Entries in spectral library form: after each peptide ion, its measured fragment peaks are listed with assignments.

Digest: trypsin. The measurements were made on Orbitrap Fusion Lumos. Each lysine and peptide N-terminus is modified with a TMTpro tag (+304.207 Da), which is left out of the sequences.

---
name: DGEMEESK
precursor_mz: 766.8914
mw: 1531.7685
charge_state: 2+
Mz: [226.813, 226.829, 230.170, 233.180, 243.362, 249.791, 254.627, 290.588, 305.214, 420.240, 451.319, 477.261, 477.680, 538.352, 578.312, 606.305, 658.637, 667.394, 723.429, 737.342, 745.247, 745.321, 757.884, 796.435, 866.387, 927.474, 952.407, 956.414, 995.427, 1082.460, 1100.474, 1113.538, 1228.576, 1288.125, 1303.616, 1359.628, 1371.634, 1373.636, 1374.646, 1375.648, 1377.654]
intensity: [401, 439, 321, 197, 74, 64, 83, 80, 239, 482, 399, 72, 70, 406, 93, 412, 76, 318, 79, 252, 91, 106, 188, 253, 409, 183, 83, 73, 581, 241, 120, 471, 88, 74, 173, 125, 999, 778, 951, 954, 845]
ann: [null, null, null, null, null, null, null, null, "intact tag", "b_1", "y_1", "b_2", null, "y_2", "a_3", "b_3", null, "y_3", null, "b_4", null, null, "parent-H2O²⁺", "y_4", "b_5", "y_5", null, null, "b_6", "b_7", null, "y_7", null, null, null, null, null, null, null, null, null]
Probability correct: 0.99

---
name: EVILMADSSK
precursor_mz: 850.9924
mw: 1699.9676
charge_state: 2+
Mz: [226.821, 230.169, 232.176, 233.180, 282.091, 305.213, 323.226, 362.235, 373.022, 388.287, 418.299, 419.334, 434.257, 451.319, 508.341, 525.298, 533.326, 538.353, 552.366, 580.361, 594.689, 625.384, 646.406, 672.366, 675.398, 678.447, 693.447, 699.438, 740.410, 750.471, 759.491, 787.394, 803.459, 811.451, 833.471, 841.989, 874.428, 890.536, 897.540, 915.514, 942.491, 961.579, 1003.471, 1008.558, 1055.572, 1076.601, 1137.619, 1150.539, 1168.657, 1177.584, 1250.678, 1251.601, 1267.726, 1283.708, 1363.748, 1468.809, 1471.825, 1539.838, 1540.775, 1541.816, 1542.844, 1543.837, 1545.858, 1546.836]
intensity: [999, 363, 89, 123, 52, 268, 52, 70, 50, 90, 204, 55, 283, 506, 76, 69, 214, 89, 71, 169, 56, 167, 289, 57, 84, 56, 52, 73, 105, 82, 242, 198, 94, 127, 65, 146, 61, 131, 67, 132, 172, 64, 128, 62, 141, 106, 73, 89, 108, 58, 94, 65, 124, 95, 53, 54, 70, 390, 279, 322, 270, 391, 389, 255]
ann: [null, null, null, null, null, "intact tag", null, null, null, null, null, null, "b_1", "y_1", null, null, "b_2", "y_2", null, null, null, "y_3", "b_3", null, null, null, null, null, "y_4", null, "b_4", null, null, "y_5", null, "parent-H2O²⁺", null, "b_5", null, null, "y_6", "b_6", null, null, "y_7", "b_7", null, null, "y_8", null, null, null, "y_9", null, null, null, null, null, null, null, null, null, null, null]
Probability correct: 0.99

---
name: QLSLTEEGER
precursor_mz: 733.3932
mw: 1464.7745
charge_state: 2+
Mz: [175.118, 226.812, 226.828, 230.170, 233.180, 243.429, 288.202, 304.163, 305.213, 316.113, 322.242, 344.155, 361.182, 405.277, 415.257, 420.241, 433.273, 451.318, 472.213, 473.195, 477.126, 490.225, 518.359, 526.286, 546.355, 602.240, 615.379, 619.272, 632.394, 633.389, 711.383, 720.310, 724.387, 745.471, 746.471, 829.507, 833.401, 847.522, 920.429, 948.571, 958.551, 976.562, 1016.487, 1033.514, 1044.589, 1045.585, 1105.605, 1130.537, 1144.554, 1155.885, 1161.578, 1162.610, 1233.611, 1236.614, 1287.622, 1290.635, 1291.641, 1303.672, 1304.645, 1306.644, 1307.652, 1309.681, 1310.659, 1335.646]
intensity: [179, 61, 126, 72, 38, 17, 24, 16, 53, 18, 21, 47, 316, 69, 49, 31, 237, 25, 22, 31, 18, 188, 30, 18, 115, 19, 25, 30, 15, 147, 79, 38, 133, 25, 99, 33, 44, 80, 177, 27, 41, 108, 17, 209, 24, 48, 65, 21, 19, 21, 70, 35, 77, 99, 135, 86, 114, 100, 999, 645, 698, 164, 607, 77]
ann: ["y_1", null, null, null, null, null, null, "y_2", "intact tag", "int EEG", null, "y_3-NH3", "y_3", "a_1", "int LSLT", null, "b_1", null, "y_4-H2O", "y_4-NH3", null, "y_4", "a_2", null, "b_2", "y_5-NH3", "b_3-H2O", "y_5", null, "b_3", null, "y_6", "parent-H2O²⁺", null, "b_4", "b_5-H2O", "y_7", "b_5", "y_8", "a_6", "b_6-H2O", "b_6", "y_9-NH3", "y_9", null, null, "b_7", null, null, null, null, null, null, null, null, null, null, null, null, null, null, null, null, null]
Probability correct: 0.99

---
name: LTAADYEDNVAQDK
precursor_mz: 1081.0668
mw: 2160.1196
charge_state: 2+
Mz: [226.824, 230.170, 233.180, 305.215, 383.053, 390.303, 418.298, 451.319, 470.461, 477.039, 519.347, 566.346, 590.383, 638.349, 661.420, 694.402, 765.443, 776.448, 864.508, 939.511, 978.554, 1035.023, 1068.551, 1072.066, 1093.584, 1155.837, 1172.888, 1183.581, 1222.608, 1297.624, 1385.683, 1396.690, 1467.723, 1498.816, 1500.712, 1571.766, 1710.821, 1961.538, 1983.970, 1999.988, 2001.976, 2005.967, 2176.835]
intensity: [999, 165, 166, 214, 71, 200, 628, 635, 75, 81, 261, 364, 349, 78, 270, 326, 500, 525, 105, 142, 288, 74, 226, 150, 189, 78, 72, 294, 95, 240, 208, 224, 118, 78, 127, 130, 118, 76, 134, 201, 220, 110, 94]
ann: [null, null, null, "intact tag", null, "a_1", "b_1", "y_1", null, null, "b_2", "y_2", "b_3", null, "b_4", "y_3", "y_4", "b_5", "y_5", "b_6", "y_6", null, "b_7", "parent-H2O²⁺", "y_7", null, null, "b_8", null, "b_9", "y_9", "b_10", "b_11", null, "y_10", "y_11", "b_13", null, null, null, null, null, null]
Probability correct: 0.99

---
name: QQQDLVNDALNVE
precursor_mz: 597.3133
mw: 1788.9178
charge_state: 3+
Mz: [148.060, 214.119, 226.808, 226.821, 228.133, 230.077, 243.337, 244.092, 247.128, 281.169, 289.682, 301.114, 305.214, 323.224, 329.145, 336.687, 345.197, 354.169, 355.126, 385.685, 394.198, 402.712, 404.282, 433.273, 433.784, 442.230, 450.300, 451.321, 459.254, 483.316, 485.785, 508.787, 532.850, 533.330, 548.372, 551.350, 561.330, 623.321, 689.389, 744.423, 787.389, 804.416, 804.506, 889.510, 899.510, 900.476, 917.498, 1016.567, 1019.018, 1032.571, 1245.636, 1316.679, 1326.420, 1846.449]
intensity: [205, 129, 70, 999, 99, 160, 53, 133, 126, 94, 105, 200, 240, 95, 85, 67, 110, 58, 97, 59, 115, 430, 69, 793, 62, 61, 136, 213, 252, 118, 99, 54, 98, 50, 128, 58, 350, 186, 139, 53, 107, 931, 81, 61, 52, 84, 424, 175, 49, 58, 68, 65, 44, 69]
ann: ["y_1", null, null, null, null, null, null, null, "y_2", null, null, "int NDA", "intact tag", null, "int VND", null, null, null, null, null, null, null, null, "b_1", null, "int DLVN", null, null, null, null, null, null, null, "a_2", null, null, "b_2", null, "b_3", null, "b_4-NH3", "b_4", null, "a_5", null, "b_5-NH3", "b_5", "b_6", null, null, "b_8", "b_9", null, null]
Probability correct: 0.99